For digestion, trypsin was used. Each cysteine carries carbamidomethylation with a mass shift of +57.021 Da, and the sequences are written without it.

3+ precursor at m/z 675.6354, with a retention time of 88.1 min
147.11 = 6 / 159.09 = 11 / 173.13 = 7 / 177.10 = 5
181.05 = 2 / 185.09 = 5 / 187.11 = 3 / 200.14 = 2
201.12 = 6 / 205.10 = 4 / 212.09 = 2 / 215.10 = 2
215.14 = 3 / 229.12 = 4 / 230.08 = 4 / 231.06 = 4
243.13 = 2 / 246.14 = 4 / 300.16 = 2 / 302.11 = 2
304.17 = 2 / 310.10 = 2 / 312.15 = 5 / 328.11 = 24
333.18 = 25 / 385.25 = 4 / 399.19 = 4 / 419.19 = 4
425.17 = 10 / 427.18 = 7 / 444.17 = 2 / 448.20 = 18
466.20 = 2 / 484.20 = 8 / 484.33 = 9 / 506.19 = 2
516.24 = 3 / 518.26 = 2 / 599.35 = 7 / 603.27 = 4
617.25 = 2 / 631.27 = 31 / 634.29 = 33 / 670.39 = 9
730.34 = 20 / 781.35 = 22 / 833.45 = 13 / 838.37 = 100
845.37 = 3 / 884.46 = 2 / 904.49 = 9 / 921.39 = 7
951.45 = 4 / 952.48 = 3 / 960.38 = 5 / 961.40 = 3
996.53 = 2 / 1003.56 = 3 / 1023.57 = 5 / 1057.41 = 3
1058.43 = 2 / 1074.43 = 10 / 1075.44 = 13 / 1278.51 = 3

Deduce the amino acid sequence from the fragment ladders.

The precursor's neutral mass is 2023.884 Da, given m/z 675.6354 and charge 3+.

y series from the C-terminal end, starting value H2O + H+ (19.018):
y1 147.11: +128.09 = K
y ion 333.18: +186.07 = a gap that fits W, or A + D, or E + G (order open)
y ion 448.20: +115.02 = D
y ion 634.29: +186.09 = W
y ion 781.35: +147.06 = F
y ion 838.37: +57.02 = G
y ion 951.45: +113.08 = L/I
Beyond the last y ion, up to the whole peptide (MH+): 1073.44 = an unassigned stretch

b ladder, read from the N-terminal end, beginning with a proton (1.007):
b ion 328.11: +327.10 = an unassigned stretch
b ion 427.18: +99.07 = V
b ion 484.20: +57.02 = G
b ion 631.27: +147.07 = F
b ion 730.34: +99.07 = V
b ion 845.37: +115.03 = D
b ion 960.38: +115.01 = D
b ion 1074.43: +114.05 = N

Reading, N- to C-terminus: [327.10 Da]VGFVDDNLGFWD[186.07 Da]K (unresolved stretches are given as masses). Leu and Ile weigh the same, so both are written L.

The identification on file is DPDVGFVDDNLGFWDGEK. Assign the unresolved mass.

Gap 327.10 -> DPD (327.107)
Gap 186.07 -> GE (186.064)
Total: 2023.880 Da calculated, 2023.884 Da from the precursor.

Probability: 99%
Fragment assignments:
838.37  y_7
634.29  y_5
631.27  b_6
333.18  y_3
328.11  b_3
781.35  y_6
730.34  b_7
448.20  y_4
159.09  imm W
1074.43  b_10
484.20  b_5
427.18  b_4
147.11  y_1
960.38  b_9
185.09  a_2
177.10  GF-CO internal
312.15  PDV internal
205.10  GF internal
951.45  y_8
231.06  DD internal
399.19  a_4
419.19  DVGF internal
230.08  DN internal
603.27  a_6
1278.51  y_11-NH3
187.11  DV-CO internal
516.24  PDVGF internal
845.37  b_8
1057.41  b_10-NH3
304.17  VGF internal
444.17  VDDN internal
302.11  WD internal
215.10  DV internal
466.20  b_5-H2O
617.25  y_5-NH3
310.10  b_3-H2O
Probable second peptide in the scan: LLQNQLELAVAYADVPIR [z=3] - y_3 385.25, y_4 484.33, y_5 599.35, y_6 670.39, y_7 833.45, y_8 904.49, y_9 1003.56